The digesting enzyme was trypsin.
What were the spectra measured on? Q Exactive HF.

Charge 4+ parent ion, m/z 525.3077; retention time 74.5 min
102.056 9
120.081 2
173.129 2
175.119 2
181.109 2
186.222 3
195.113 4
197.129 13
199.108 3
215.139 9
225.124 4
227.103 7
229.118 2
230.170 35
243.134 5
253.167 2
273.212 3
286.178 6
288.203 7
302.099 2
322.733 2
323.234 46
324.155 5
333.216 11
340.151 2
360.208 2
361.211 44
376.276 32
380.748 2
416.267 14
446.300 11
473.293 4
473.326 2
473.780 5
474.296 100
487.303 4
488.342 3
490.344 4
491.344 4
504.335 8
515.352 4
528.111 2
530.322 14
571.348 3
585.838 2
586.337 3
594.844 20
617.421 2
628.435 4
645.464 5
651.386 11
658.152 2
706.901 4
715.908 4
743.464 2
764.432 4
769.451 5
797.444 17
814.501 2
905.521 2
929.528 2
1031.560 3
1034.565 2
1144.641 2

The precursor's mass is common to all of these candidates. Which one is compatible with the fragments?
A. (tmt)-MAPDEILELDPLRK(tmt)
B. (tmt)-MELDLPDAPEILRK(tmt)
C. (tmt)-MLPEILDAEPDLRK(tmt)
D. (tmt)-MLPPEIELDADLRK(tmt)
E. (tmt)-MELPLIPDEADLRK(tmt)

The answer is D.

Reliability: very strong
Peak identities:
Imm-E 102.056
int(PP) 195.113
int(PE-CO) 199.108
int(EI-CO) 215.139
int(EI-H2O) 225.124
int(PE) 227.103
int(LD) 229.118
tag ion 230.170
int(EI) 243.134
int(DAD) 302.099
y3²⁺ 323.234
int(PPE) 324.155
a1 333.216
b1 361.211
y1 376.276
y4²⁺ 380.748
y5²⁺ 416.267
a2 446.300
y6²⁺ 473.780
b2 474.296
y2-NH3 515.352
y7²⁺ 530.322
b3 571.348
y8-H2O²⁺ 585.838
y8-H2O²⁺ M+1 586.337
y8²⁺ 594.844
y3-NH3 628.435
y3 645.464
y9²⁺ 651.386
y10-H2O²⁺ 706.901
y10²⁺ 715.908
y4-NH3 743.464
y11²⁺ 764.432
a5 769.451
b5 797.444
y5-NH3 814.501
y6-NH3 929.528